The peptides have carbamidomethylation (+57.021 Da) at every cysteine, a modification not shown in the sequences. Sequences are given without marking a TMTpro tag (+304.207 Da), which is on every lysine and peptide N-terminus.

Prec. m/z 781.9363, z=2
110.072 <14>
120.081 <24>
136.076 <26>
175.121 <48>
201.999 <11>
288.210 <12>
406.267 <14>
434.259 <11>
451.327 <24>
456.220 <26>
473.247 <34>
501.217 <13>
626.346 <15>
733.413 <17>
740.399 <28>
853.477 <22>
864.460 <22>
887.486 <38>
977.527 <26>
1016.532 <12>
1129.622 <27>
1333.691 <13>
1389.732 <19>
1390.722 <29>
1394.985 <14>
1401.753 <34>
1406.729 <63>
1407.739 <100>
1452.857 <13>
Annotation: 175.121 is y1 +R | 473.247 is y4 +PSN | 887.486 is y8 | 1016.532 is y9 +E | 1129.622 is y10 +L | 434.259 is b1 +E | 733.413 is b4 +LEG | 864.460 is b5 +M | 977.527 is b6 +L | 456.220 is y4-NH3 | 406.267 is a1
Leading candidate: ELEGMLLPSNR (0.99)
Formula: C61[13C]7H116N16[15N]2O21S
Matched intensity: 37%
Backbone bonds with an ion: 8 of 10
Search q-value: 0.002
From protein: Protein OS-9 (Os9, Q8K2C7)
Residues: 444-454
Precursor neutral mass: 1561.858 Da

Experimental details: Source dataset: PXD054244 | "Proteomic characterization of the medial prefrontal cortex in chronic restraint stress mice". The sample originates from Mus musculus. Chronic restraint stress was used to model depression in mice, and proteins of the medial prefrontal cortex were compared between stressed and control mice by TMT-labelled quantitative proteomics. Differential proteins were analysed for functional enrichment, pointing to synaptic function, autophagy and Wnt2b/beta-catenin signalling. Recorded for this sample: material: medial prefrontal cortex. Digest: trypsin. Tandem mass spectra were obtained on Orbitrap Fusion Lumos.